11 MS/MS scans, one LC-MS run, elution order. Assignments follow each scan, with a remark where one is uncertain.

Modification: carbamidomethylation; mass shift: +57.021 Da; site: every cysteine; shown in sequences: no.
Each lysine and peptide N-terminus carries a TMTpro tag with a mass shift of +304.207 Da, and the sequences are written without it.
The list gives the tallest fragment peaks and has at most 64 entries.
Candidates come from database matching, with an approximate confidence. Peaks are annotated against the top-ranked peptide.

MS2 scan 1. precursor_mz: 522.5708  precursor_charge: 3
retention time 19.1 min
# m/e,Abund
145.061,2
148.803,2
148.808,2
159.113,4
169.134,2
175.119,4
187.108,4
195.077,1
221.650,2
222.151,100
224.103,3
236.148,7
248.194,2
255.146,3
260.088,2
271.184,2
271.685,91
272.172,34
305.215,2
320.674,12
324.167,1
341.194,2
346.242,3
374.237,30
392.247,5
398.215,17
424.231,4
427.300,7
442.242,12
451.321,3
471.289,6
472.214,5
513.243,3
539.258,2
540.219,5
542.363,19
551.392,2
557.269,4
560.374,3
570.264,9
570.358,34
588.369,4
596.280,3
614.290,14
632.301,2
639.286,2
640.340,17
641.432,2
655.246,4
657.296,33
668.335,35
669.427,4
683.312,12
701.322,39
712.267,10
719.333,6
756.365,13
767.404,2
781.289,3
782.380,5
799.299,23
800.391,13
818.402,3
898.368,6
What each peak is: 175.119 -> y1, 272.172 -> y2, 540.219 -> y4, 655.246 -> y5, 712.267 -> y6, 799.299 -> y7, 898.368 -> y8, 472.214 -> b1, 668.335 -> b3, 767.404 -> b4, 255.146 -> y2-NH3, 341.194 -> y3-H3PO4, 442.242 -> y4-H3PO4, 557.269 -> y5-H3PO4, 614.290 -> y6-H3PO4, 701.322 -> y7-H3PO4, 781.289 -> y7-H2O, 800.391 -> y8-H3PO4, 471.289 -> b2-H3PO4, 570.358 -> b3-H3PO4, 669.427 -> b4-H3PO4, 640.340 -> a3, 260.088 -> SGD internal, 305.215 -> intact tag
Proposed peptide: S(+79.97)PVVSGDTS(+79.97)PR (strong, 95%)

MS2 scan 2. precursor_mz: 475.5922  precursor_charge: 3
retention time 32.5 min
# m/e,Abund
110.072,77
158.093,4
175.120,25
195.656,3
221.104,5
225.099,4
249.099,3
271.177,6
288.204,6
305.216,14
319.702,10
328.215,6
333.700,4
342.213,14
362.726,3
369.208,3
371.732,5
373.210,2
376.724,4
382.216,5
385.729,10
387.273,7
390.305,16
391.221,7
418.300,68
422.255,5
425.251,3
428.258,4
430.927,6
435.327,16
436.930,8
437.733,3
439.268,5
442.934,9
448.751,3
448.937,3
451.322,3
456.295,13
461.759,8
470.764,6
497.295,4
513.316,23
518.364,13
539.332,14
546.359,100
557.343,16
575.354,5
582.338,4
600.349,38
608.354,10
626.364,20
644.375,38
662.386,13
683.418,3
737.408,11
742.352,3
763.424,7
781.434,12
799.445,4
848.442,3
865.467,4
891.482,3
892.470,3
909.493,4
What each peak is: 175.120 -> y1, 288.204 -> y2, 387.273 -> y3, 742.352 -> y6, 418.300 -> b1, 546.359 -> b2, 683.418 -> b3, 342.213 -> b3 2+, 385.729 -> b4 2+, 158.093 -> y1-NH3, 271.177 -> y2-NH3, 456.295 -> y4-H3PO4, 557.343 -> y5-H3PO4, 644.375 -> y6-H3PO4, 781.434 -> y7-H3PO4, 391.221 -> y7-H3PO4 2+, 909.493 -> y8-H3PO4, 333.700 -> b3-NH3 2+, 376.724 -> b4-H2O 2+, 470.764 -> b6-H3PO4 2+, 390.305 -> a1, 518.364 -> a2, 442.934 -> parent-H3PO4 3+, 225.099 -> HS internal, 110.072 -> Imm-H, 305.216 -> intact tag
Proposed peptide: LQHSTS(+79.97)VLR (strong, 90%); alternatively LQHS(+79.97)TSVLR (very weak, 5%)

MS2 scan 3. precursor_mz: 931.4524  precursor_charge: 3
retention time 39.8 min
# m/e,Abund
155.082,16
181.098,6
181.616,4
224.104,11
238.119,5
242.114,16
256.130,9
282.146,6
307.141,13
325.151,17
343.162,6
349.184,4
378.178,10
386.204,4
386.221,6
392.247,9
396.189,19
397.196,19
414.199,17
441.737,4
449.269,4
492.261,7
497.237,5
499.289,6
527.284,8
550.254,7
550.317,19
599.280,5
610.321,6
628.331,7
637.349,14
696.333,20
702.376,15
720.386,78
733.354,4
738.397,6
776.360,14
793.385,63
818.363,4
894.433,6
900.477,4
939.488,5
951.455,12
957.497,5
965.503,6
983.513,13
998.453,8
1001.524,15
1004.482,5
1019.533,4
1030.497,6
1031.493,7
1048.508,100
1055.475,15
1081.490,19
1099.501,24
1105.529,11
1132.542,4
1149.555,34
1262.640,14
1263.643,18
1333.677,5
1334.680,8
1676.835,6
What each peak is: 349.184 -> y3, 599.280 -> y5, 696.333 -> y6, 793.385 -> y7, 397.196 -> y7 2+, 894.433 -> y8, 951.455 -> y9, 1048.508 -> y10, 1149.555 -> y11, 1262.640 -> y12, 1333.677 -> y13, 392.247 -> b1, 449.269 -> b2, 550.317 -> b3, 637.349 -> b4, 818.363 -> b5, 776.360 -> y7-NH3, 1030.497 -> y10-H2O, 720.386 -> b5-H3PO4, 998.453 -> b7-H2O, 1019.533 -> b8-H3PO4, 1099.501 -> b8-H2O, 155.082 -> PG internal, 224.104 -> PGS-H2O internal, 238.119 -> TPG-H2O internal, 242.114 -> PGS internal, 256.130 -> TPG internal, 282.146 -> PPS internal, 343.162 -> TPGS internal, 414.199 -> PGSTA internal, 527.284 -> PGSTAI internal, 1031.493 -> y10-H2O M+1, 1263.643 -> y12 M+1, 1334.680 -> y13 M+1
Proposed peptide: SGTST(+79.97)PTTPGSTAITPGTPPSYSSR (weak, 60%); alternatively SGTSTPT(+79.97)TPGSTAITPGTPPSYSSR (very weak, 20%); alternatively SGTSTPTT(+79.97)PGSTAITPGTPPSYSSR (very weak, 20%)

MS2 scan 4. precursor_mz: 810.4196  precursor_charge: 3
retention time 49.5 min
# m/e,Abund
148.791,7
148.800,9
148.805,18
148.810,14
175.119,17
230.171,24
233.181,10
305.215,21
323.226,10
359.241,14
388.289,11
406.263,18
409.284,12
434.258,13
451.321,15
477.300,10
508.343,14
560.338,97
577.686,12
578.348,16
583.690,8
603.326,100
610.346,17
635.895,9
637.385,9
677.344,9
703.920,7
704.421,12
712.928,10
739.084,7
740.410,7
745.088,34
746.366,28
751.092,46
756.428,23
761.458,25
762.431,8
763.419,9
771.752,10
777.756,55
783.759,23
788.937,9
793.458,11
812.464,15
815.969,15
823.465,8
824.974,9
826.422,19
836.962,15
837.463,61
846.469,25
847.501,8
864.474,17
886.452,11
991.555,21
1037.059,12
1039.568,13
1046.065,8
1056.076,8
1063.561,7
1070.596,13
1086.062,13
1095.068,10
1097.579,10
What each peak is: 451.321 -> y1, 508.343 -> y2, 637.385 -> y3, 823.465 -> y4, 991.555 -> y6, 864.474 -> y13 2+, 434.258 -> b1, 406.263 -> a1, 777.756 -> parent-H3PO4 3+, 305.215 -> intact tag
Proposed peptide: ETS(+79.97)PTRGEPVPAWEGK (moderate, 80%); alternatively ET(+79.97)SPTRGEPVPAWEGK (very weak, 5%)

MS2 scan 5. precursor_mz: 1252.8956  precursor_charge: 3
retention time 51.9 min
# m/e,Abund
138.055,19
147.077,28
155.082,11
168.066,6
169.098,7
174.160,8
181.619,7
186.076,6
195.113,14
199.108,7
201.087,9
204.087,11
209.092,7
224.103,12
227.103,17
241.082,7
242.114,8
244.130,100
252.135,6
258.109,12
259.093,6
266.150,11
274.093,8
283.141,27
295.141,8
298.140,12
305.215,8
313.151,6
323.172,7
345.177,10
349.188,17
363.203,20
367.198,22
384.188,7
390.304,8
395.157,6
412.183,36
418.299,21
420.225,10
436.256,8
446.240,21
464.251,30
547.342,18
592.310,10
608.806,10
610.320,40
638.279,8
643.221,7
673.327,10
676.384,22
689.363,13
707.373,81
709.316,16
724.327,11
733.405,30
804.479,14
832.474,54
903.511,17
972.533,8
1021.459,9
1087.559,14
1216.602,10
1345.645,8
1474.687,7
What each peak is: 147.077 -> y1, 244.130 -> y2, 345.177 -> y3, 610.320 -> y6, 707.373 -> y7, 418.299 -> b1, 547.342 -> b2, 676.384 -> b3, 733.405 -> b4, 832.474 -> b5, 903.511 -> b6, 227.103 -> y2-NH3, 592.310 -> y6-H2O, 689.363 -> y7-H2O, 972.533 -> b7-H3PO4, 1087.559 -> b8-H3PO4, 1216.602 -> b9-H3PO4, 1345.645 -> b10-H3PO4, 1474.687 -> b11-H3PO4, 390.304 -> a1, 804.479 -> a5, 155.082 -> PG internal, 169.098 -> AP internal, 195.113 -> PP internal, 199.108 -> TP internal, 201.087 -> EA internal, 224.103 -> PGS-H2O internal, 241.082 -> EE-H2O internal, 242.114 -> PGS internal, 258.109 -> QE internal, 259.093 -> EE internal, 266.150 -> APP internal, 283.141 -> PGQ internal, 298.140 -> AEP internal, 313.151 -> PGSA internal, 363.203 -> APPP internal, 367.198 -> PPAT internal, 412.183 -> PGQE internal, 464.251 -> PPPAT internal, 638.279 -> PGQEPE internal, 305.215 -> intact tag
Proposed peptide: LEEGVAS(+79.97)DEEEAEGAEPGSAPGQEPEAPPPATPQ (strong, 90%)

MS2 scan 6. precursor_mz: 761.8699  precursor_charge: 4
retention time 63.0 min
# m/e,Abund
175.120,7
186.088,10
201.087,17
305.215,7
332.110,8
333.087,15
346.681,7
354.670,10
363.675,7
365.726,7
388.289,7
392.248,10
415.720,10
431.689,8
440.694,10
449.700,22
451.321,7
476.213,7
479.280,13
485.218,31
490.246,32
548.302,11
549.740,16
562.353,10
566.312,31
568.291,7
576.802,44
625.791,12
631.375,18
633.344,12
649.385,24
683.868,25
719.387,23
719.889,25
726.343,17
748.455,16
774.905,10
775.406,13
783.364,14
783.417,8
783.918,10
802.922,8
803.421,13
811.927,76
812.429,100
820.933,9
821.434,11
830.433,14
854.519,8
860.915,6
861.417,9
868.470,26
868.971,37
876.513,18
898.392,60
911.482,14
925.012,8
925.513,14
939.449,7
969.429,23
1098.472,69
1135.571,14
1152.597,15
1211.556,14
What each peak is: 175.120 -> y1, 490.246 -> y4, 830.433 -> y7, 415.720 -> y7 2+, 625.791 -> y11 2+, 860.915 -> y16 2+, 392.248 -> b1, 479.280 -> b2, 566.312 -> b3, 726.343 -> b4, 783.364 -> b5, 898.392 -> b6, 969.429 -> b7, 1098.472 -> b8, 1211.556 -> b9, 812.429 -> y7-H2O, 1152.597 -> y11-H3PO4, 576.802 -> y11-H3PO4 2+, 633.344 -> y12-H3PO4 2+, 683.868 -> y13-H3PO4 2+, 719.387 -> y14-H3PO4 2+, 783.417 -> y15-H3PO4 2+, 811.927 -> y16-H3PO4 2+, 868.470 -> y17-H3PO4 2+, 925.012 -> y18-H3PO4 2+, 548.302 -> b3-H2O, 186.088 -> GQ internal, 201.087 -> AE internal, 333.087 -> CGD internal, 305.215 -> intact tag, 719.889 -> y14-H3PO4 2+ M+1, 783.918 -> y15-H3PO4 2+ M+1, 861.417 -> y16 2+ M+1, 868.971 -> y17-H3PO4 2+ M+1, 925.513 -> y18-H3PO4 2+ M+1
Proposed peptide: SSSCGDAELLGQATLPVGS(+79.97)PSRPMSR (very strong, 98%)

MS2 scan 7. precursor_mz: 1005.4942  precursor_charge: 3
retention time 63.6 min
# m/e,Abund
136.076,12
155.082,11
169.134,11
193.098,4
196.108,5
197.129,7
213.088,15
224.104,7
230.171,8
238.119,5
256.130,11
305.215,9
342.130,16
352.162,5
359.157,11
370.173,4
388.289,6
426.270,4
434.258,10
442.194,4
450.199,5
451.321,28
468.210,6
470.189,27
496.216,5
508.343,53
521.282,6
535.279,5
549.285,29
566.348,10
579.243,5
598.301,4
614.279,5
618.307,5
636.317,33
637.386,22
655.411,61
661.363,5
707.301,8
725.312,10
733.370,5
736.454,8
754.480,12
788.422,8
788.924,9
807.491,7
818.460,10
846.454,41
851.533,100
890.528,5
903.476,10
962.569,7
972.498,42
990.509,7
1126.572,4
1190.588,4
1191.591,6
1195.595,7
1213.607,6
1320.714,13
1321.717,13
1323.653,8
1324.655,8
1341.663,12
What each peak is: 451.321 -> y1, 508.343 -> y2, 655.411 -> y3, 754.480 -> y4, 851.533 -> y5, 426.270 -> y5 2+, 1320.714 -> y9, 788.422 -> y12 2+, 434.258 -> b1, 549.285 -> b2, 636.317 -> b3, 733.370 -> b4, 846.454 -> b5, 903.476 -> b6, 962.569 -> y6-NH3, 618.307 -> b3-H2O, 972.498 -> b7-H3PO4, 1126.572 -> b9-H3PO4, 1213.607 -> b10-H3PO4, 1341.663 -> b11-H3PO4, 818.460 -> a5, 155.082 -> PG internal, 169.134 -> PV-CO internal, 197.129 -> PV internal, 213.088 -> PD internal, 238.119 -> PGT-H2O internal, 256.130 -> PGT internal, 342.130 -> PDE internal, 370.173 -> PGSQ internal, 468.210 -> PGTPD internal, 470.189 -> PDEQ internal, 305.215 -> intact tag, 788.924 -> y12 2+ M+1, 1321.717 -> y9 M+1
Proposed peptide: EDSPLGS(+79.97)PGSQPGTPDEQPVFGK (moderate, 80%); alternatively EDSPLGSPGS(+79.97)QPGTPDEQPVFGK (very weak, 15%)

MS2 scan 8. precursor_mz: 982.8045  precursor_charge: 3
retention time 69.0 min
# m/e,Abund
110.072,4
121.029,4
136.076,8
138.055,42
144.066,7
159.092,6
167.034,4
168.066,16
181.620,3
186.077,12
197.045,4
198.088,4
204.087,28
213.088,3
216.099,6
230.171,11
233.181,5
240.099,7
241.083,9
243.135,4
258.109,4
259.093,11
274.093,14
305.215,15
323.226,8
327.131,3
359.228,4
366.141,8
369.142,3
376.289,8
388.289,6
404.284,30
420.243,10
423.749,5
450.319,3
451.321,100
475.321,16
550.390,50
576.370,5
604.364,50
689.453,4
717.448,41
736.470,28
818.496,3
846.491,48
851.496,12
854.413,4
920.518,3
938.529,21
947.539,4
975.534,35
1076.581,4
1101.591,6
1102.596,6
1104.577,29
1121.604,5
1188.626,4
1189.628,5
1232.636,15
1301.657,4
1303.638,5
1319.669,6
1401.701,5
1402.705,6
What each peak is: 451.321 -> y1, 550.390 -> y2, 736.470 -> y3, 851.496 -> y4, 938.529 -> y5, 1101.591 -> y6, 1188.626 -> y7, 404.284 -> b1, 475.321 -> b2, 604.364 -> b3, 717.448 -> b4, 846.491 -> b5, 975.534 -> b6, 1104.577 -> b7, 1232.636 -> b8, 1319.669 -> b9, 920.518 -> y5-H2O, 1401.701 -> y10-H3PO4, 1301.657 -> b9-H2O, 376.289 -> a1, 576.370 -> a3, 689.453 -> a4, 818.496 -> a5, 947.539 -> a6, 1076.581 -> a7, 198.088 -> QS-H2O internal, 216.099 -> QS internal, 240.099 -> EQ-H2O internal, 241.083 -> EE-H2O internal, 243.135 -> EL internal, 258.109 -> EQ internal, 259.093 -> EE internal, 136.076 -> Imm-Y, 159.092 -> Imm-W, 305.215 -> intact tag, 1102.596 -> y6 M+1, 1189.628 -> y7 M+1, 1402.705 -> y10-H3PO4 M+1
Proposed peptide: VAELEEEQSQGS(+79.97)SSYSDWVK (weak, 50%); alternatively VAELEEEQSQGSS(+79.97)SYSDWVK (weak, 45%)

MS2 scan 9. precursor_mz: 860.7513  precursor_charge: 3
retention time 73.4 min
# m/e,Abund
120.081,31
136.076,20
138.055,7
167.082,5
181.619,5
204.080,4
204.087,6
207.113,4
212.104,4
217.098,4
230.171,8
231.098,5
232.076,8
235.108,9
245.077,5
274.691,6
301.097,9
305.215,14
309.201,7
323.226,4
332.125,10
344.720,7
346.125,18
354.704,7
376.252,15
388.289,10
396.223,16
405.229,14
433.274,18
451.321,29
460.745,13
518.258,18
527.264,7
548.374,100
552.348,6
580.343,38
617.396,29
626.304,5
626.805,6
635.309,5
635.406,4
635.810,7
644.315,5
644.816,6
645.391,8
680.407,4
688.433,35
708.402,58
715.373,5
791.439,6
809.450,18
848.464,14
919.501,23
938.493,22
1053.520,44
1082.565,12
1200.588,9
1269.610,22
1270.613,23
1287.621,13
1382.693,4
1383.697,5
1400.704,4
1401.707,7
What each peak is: 451.321 -> y1, 548.374 -> y2, 274.691 -> y2 2+, 715.373 -> y3, 376.252 -> b1, 433.274 -> b2, 580.343 -> b3, 708.402 -> b4, 809.450 -> b5, 938.493 -> b6, 1053.520 -> b7, 1200.588 -> b8, 1287.621 -> b9, 1400.704 -> b10, 617.396 -> y3-H3PO4, 309.201 -> y3-H3PO4 2+, 688.433 -> y4-H3PO4, 344.720 -> y4-H3PO4 2+, 848.464 -> y5-H3PO4, 919.501 -> y6-H3PO4, 1082.565 -> y7-H3PO4, 791.439 -> b5-H2O, 1269.610 -> b9-H2O, 1382.693 -> b10-H2O, 552.348 -> a3, 680.407 -> a4, 204.080 -> AC-CO internal, 207.113 -> FS-CO internal, 217.098 -> FS-H2O internal, 231.098 -> TE internal, 232.076 -> AC internal, 235.108 -> FS internal, 245.077 -> ED internal, 346.125 -> TED internal, 120.081 -> Imm-F, 136.076 -> Imm-Y, 305.215 -> intact tag, 1270.613 -> b9-H2O M+1, 1383.697 -> b10-H2O M+1, 1401.707 -> b10 M+1
Proposed peptide: AGFQTEDFSLYACAS(+79.97)PK (very strong, 99%)

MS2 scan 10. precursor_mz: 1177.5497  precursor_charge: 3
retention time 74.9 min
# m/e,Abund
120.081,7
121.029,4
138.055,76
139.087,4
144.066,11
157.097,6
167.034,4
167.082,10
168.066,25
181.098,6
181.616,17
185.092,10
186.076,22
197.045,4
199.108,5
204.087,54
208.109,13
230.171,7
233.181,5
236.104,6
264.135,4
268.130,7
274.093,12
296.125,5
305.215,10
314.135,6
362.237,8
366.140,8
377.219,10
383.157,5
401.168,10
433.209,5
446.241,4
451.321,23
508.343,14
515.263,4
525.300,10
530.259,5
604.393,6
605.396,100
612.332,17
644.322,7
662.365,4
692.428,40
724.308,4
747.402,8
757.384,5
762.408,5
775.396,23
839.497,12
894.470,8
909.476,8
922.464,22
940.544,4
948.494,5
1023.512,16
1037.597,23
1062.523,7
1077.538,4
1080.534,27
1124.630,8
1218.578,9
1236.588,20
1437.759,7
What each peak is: 451.321 -> y1, 508.343 -> y2, 605.396 -> y3, 692.428 -> y4, 839.497 -> y5, 940.544 -> y6, 1037.597 -> y7, 1124.630 -> y8, 1437.759 -> y11, 362.237 -> b1, 525.300 -> b2, 612.332 -> b3, 775.396 -> b4, 922.464 -> b5, 1023.512 -> b6, 1080.534 -> b7, 757.384 -> b4-H2O, 1062.523 -> b7-H2O, 1236.588 -> b9-H3PO4, 747.402 -> a4, 894.470 -> a5, 157.097 -> PS-CO internal, 167.082 -> PS-H2O internal, 181.098 -> TP-H2O internal, 185.092 -> PS internal, 199.108 -> TP internal, 296.125 -> PSE-H2O internal, 314.135 -> PSE internal, 401.168 -> PSES internal, 433.209 -> SPTF internal, 530.259 -> PTFSP internal, 120.081 -> Imm-F, 305.215 -> intact tag
Proposed peptide: GYSYFTGSS(+79.97)PPLS(+79.97)PSTPSESPTFSPGK (weak, 50%); alternatively GYSYFTGSS(+79.97)PPLSPST(+79.97)PSESPTFSPGK (very weak, 15%); alternatively GYSYFTGS(+79.97)SPPLS(+79.97)PSTPSESPTFSPGK (very weak, 10%); alternatively GYSYFTGSS(+79.97)PPLSPS(+79.97)TPSESPTFSPGK (very weak, 10%)

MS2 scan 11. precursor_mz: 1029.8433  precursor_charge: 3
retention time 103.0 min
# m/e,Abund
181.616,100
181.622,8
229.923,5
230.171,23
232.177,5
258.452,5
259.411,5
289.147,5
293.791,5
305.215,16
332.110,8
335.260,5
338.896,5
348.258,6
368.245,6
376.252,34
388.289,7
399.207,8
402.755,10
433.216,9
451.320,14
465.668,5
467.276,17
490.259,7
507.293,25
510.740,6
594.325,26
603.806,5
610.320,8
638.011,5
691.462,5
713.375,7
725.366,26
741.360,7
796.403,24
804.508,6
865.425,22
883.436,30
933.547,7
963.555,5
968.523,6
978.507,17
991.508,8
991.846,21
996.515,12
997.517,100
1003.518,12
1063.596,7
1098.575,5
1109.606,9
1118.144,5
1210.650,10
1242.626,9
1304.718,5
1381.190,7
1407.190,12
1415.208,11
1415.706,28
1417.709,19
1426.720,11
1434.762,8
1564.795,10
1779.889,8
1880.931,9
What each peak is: 451.320 -> y1, 368.245 -> y3 2+, 376.252 -> b1, 507.293 -> b2, 594.325 -> b3, 725.366 -> b4, 796.403 -> b5, 883.436 -> b6, 996.515 -> b7, 1109.606 -> b8, 1210.650 -> b9, 804.508 -> y4-H3PO4, 402.755 -> y4-H3PO4 2+, 933.547 -> y5-H3PO4, 467.276 -> y5-H3PO4 2+, 1304.718 -> y8-H3PO4, 1564.795 -> y10-H3PO4, 1779.889 -> y12-H3PO4, 1880.931 -> y13-H3PO4, 997.517 -> y14-H3PO4 2+, 865.425 -> b6-H2O, 978.507 -> b7-H2O, 348.258 -> a1, 968.523 -> a7, 305.215 -> intact tag
Proposed peptide: AMSMASILTNTMEELEES(+79.97)RQK (very strong, 99%)

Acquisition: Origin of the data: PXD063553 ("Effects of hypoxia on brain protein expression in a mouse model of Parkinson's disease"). Species sampled: Mus musculus. Recorded for this sample: strain: C57BL/6J; material: substantia nigra; extract: phosphopeptide enrichment (Fe-NTA); method: TMTpro multiplex, Orbitrap LC-MS/MS; mixed conditions: alpha-synuclein monomer or preformed fibril injection, normoxia (21% oxygen) or hypoxia (11% oxygen). Peptides were generated by digestion with trypsin. The fragmentation method was HCD.